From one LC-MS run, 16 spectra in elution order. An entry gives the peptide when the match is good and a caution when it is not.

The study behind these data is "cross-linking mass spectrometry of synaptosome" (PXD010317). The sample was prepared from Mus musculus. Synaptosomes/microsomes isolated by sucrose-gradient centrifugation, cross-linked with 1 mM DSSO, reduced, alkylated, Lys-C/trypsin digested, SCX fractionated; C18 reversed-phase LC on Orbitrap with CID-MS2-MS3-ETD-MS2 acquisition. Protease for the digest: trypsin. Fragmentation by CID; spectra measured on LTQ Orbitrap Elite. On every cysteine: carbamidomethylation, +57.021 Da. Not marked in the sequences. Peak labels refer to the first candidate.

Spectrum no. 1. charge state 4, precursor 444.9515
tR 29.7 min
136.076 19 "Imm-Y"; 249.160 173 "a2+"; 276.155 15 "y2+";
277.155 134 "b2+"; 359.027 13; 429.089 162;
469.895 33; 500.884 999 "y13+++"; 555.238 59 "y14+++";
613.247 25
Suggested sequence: IYPM[Oxidation]GEHREDAGEEK
P(correct): 0.60

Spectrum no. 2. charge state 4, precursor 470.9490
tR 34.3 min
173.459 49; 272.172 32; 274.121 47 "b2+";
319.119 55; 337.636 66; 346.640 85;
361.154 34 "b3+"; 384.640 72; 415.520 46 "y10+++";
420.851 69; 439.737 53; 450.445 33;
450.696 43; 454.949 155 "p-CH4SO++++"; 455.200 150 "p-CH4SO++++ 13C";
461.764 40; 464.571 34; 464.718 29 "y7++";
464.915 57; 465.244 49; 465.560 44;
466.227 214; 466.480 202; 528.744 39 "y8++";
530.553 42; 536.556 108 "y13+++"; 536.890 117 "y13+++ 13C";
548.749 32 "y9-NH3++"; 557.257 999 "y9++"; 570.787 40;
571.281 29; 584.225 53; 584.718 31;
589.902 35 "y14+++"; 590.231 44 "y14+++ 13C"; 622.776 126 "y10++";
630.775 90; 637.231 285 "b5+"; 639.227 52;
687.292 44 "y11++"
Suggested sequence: LCSM[Oxidation]EMGQEHQYHSK
P(correct): 0.98
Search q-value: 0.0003; Stretches of unproven order: E9-K15

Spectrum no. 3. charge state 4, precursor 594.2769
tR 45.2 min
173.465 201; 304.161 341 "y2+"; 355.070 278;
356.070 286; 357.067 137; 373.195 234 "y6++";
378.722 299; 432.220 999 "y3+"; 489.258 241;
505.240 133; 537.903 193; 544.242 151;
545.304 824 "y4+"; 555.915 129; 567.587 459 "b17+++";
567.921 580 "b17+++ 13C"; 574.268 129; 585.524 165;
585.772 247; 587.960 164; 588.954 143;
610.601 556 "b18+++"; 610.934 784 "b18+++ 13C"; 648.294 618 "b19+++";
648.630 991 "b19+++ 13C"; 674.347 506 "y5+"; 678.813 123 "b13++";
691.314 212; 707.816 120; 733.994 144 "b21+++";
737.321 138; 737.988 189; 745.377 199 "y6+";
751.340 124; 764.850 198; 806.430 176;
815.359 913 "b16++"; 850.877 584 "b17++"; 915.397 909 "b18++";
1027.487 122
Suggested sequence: GRQTSESSEGHVTGSEAELQER
P(correct): 0.90
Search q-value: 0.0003; Stretches of unproven order: G1-T13, G14-E16

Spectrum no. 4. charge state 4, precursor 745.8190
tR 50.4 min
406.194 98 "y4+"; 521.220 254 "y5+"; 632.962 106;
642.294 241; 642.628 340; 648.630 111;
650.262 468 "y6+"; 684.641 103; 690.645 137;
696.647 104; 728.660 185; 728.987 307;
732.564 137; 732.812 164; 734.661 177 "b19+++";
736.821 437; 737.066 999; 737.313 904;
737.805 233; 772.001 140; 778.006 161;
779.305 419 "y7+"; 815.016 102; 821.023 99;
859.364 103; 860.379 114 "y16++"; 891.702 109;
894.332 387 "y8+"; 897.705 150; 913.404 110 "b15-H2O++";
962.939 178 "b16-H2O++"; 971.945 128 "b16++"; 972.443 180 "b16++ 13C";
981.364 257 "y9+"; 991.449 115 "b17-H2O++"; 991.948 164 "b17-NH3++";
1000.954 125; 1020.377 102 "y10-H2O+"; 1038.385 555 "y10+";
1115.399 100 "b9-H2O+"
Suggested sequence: EEEDKEDEEKPKIEDVGSDEEDDSGK
P(correct): 0.90
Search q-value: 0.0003; Stretches of unproven order: E1-K10, P11-V16, D23-K26

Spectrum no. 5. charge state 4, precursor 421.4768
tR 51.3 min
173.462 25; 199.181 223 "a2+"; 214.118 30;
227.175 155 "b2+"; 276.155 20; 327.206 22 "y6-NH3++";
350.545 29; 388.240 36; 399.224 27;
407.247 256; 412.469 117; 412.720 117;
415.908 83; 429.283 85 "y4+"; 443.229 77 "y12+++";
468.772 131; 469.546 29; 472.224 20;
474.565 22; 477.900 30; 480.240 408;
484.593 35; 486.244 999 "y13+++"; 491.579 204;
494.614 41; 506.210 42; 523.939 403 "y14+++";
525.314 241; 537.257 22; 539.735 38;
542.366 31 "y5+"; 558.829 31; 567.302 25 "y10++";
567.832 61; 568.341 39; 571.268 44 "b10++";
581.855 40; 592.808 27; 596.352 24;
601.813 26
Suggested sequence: IIEGHYNGEQLGKPK
P(correct): 0.90
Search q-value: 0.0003; Stretches of unproven order: G4-H5, Y6-Q10, G12-K15

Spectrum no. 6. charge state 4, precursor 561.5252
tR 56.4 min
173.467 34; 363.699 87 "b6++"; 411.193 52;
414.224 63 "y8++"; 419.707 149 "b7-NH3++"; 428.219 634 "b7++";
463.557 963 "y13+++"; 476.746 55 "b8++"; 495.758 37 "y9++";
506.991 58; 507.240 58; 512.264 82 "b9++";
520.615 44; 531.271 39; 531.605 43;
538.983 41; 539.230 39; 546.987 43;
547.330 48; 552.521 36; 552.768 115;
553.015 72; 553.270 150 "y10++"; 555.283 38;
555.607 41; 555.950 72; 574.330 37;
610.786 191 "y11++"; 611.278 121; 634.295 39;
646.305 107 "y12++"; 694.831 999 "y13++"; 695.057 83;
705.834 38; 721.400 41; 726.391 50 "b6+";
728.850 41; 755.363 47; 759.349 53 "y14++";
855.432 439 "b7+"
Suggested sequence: LRVNQDEPADDYEAPRAGAR
P(correct): 0.90
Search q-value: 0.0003; Stretches of unproven order: L1-D6, E13-R20

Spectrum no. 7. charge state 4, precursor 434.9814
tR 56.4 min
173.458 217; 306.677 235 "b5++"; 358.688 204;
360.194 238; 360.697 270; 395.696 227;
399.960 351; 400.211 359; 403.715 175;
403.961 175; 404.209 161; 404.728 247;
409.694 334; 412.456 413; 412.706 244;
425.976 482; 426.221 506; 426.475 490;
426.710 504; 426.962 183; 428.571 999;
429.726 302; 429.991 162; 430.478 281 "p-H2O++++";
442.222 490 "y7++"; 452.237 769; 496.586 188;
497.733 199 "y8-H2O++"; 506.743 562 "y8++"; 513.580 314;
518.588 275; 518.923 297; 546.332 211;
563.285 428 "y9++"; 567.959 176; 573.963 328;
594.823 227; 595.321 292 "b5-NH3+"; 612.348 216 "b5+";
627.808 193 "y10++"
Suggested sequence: QRVVELETQDNIHR
P(correct): 0.90
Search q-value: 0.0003; Stretches of unproven order: Q1-V4, T8-R14

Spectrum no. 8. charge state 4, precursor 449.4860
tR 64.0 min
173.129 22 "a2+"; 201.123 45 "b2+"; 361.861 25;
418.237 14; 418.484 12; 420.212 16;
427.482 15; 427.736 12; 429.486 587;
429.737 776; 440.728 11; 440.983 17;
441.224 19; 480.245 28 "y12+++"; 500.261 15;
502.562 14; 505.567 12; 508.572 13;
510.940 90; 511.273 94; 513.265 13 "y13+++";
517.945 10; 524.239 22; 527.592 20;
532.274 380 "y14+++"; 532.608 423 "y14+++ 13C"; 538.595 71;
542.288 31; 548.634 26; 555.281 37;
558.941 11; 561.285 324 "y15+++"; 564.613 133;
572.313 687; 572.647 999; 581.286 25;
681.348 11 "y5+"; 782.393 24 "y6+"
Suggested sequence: LSGVERANSVTWNPHK
P(correct): 0.90
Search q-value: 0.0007; Stretches of unproven order: E5-V10, W12-K16

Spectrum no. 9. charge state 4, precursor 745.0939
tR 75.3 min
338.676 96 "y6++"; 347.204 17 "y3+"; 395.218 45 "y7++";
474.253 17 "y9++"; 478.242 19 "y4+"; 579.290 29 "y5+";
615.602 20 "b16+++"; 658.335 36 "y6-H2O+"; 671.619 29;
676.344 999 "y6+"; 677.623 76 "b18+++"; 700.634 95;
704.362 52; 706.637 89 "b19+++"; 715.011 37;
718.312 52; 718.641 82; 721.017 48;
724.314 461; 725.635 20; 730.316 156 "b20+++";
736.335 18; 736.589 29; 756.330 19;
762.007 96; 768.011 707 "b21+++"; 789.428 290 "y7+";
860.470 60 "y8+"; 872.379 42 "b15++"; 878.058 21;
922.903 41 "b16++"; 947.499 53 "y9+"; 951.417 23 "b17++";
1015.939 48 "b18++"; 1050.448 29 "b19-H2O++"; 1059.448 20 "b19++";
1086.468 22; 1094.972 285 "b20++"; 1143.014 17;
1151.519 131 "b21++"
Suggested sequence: RENAERLQDDADTDNTGESALPTMTAR
P(correct): 0.90
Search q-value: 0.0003; Stretches of unproven order: R1-N15, T25-R27

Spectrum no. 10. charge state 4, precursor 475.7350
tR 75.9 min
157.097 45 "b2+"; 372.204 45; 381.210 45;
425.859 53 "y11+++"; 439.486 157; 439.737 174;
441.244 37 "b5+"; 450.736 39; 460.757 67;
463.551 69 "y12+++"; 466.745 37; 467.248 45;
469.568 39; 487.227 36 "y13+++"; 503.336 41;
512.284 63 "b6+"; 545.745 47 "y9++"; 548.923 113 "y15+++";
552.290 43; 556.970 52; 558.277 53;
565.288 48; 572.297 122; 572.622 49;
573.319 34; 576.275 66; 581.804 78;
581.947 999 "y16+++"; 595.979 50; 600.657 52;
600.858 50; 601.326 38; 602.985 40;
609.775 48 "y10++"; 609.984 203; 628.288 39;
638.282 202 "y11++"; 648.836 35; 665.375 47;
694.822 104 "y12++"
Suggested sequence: GVVNAALGQEMGSRDHMK
P(correct): 0.90
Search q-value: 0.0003; Stretches of unproven order: G1-V2, N4-A5, E10-K18

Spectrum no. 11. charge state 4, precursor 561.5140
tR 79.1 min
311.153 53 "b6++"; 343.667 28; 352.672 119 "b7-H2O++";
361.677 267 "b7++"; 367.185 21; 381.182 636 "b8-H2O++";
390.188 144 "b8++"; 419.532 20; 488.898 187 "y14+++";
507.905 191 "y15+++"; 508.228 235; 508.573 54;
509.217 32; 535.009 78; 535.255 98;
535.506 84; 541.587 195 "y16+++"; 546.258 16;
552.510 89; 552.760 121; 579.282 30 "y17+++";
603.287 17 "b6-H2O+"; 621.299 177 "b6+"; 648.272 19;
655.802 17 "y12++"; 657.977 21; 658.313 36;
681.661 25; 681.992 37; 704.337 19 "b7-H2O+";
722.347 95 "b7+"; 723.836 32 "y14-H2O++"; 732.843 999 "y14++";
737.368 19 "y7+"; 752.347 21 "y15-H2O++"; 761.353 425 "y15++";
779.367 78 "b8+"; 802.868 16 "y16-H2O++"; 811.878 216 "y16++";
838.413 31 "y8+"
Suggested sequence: HSPGEITGPGGHFMTSDSSLTK
P(correct): 0.90
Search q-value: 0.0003; Stretches of unproven order: H1-E5, P9-G10, G11-M14, S16-K22

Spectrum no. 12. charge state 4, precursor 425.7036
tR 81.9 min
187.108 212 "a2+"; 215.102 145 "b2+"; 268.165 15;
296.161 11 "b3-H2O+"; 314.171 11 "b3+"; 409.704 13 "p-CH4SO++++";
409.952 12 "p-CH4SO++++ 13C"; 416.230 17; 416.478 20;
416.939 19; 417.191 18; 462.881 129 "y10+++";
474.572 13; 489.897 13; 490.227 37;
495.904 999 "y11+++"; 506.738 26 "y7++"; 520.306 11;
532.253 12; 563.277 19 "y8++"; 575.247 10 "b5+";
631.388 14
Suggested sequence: DVVNM[Oxidation]LM[Oxidation]YHDRFK
P(correct): 0.90
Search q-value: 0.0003; Stretches of unproven order: D1-V2, N4-M5, M7-K13

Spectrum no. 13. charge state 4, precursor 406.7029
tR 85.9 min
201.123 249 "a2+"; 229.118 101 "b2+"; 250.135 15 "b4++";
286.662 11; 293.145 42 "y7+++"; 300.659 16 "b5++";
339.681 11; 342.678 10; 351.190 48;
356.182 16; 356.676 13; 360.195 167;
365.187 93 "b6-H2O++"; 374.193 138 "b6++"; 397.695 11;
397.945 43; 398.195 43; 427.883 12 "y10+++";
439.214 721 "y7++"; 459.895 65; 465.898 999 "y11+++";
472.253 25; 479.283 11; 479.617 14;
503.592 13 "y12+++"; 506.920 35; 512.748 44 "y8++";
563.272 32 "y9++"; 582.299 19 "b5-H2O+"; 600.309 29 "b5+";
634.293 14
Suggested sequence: DINRTFPAHDYFK
P(correct): 0.99
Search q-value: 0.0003; Stretches of unproven order: P7-K13

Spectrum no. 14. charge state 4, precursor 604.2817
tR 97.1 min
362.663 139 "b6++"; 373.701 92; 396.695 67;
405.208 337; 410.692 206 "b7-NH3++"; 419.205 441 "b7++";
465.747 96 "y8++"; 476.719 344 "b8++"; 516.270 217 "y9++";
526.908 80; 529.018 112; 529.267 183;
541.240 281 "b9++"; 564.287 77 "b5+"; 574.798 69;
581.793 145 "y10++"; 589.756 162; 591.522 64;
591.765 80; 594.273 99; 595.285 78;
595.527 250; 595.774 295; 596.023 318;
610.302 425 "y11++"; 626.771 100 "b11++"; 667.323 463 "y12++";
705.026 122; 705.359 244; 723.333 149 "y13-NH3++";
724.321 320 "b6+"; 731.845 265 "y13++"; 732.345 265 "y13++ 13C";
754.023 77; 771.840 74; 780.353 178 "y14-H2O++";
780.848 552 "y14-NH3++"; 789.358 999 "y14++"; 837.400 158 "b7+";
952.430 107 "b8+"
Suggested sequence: NVHVNCLDENGMTPLMHAAYK
P(correct): 0.90
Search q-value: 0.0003; Stretches of unproven order: N1-N5, P14-K21

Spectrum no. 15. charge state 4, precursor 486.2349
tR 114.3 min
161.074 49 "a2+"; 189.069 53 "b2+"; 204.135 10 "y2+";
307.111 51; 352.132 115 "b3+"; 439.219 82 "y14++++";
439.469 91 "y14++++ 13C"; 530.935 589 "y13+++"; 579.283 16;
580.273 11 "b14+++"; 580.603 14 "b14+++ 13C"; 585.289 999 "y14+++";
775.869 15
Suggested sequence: GMYPTYFLHLDREDGK
P(correct): 0.60

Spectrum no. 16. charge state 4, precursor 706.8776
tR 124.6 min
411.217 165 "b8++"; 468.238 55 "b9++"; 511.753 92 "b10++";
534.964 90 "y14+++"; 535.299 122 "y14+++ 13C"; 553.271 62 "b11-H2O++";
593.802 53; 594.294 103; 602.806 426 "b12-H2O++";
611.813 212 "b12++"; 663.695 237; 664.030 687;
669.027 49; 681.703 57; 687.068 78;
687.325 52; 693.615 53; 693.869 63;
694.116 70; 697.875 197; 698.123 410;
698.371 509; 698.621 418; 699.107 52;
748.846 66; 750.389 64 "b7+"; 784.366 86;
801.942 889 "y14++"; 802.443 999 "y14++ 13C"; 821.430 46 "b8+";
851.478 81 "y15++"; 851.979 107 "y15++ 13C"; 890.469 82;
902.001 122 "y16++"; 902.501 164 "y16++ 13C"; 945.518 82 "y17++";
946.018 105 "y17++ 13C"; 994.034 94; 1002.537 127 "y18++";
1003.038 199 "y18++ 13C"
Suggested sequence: HLVTGQNANSTVPAVQNLLFLCGSRK
P(correct): 0.60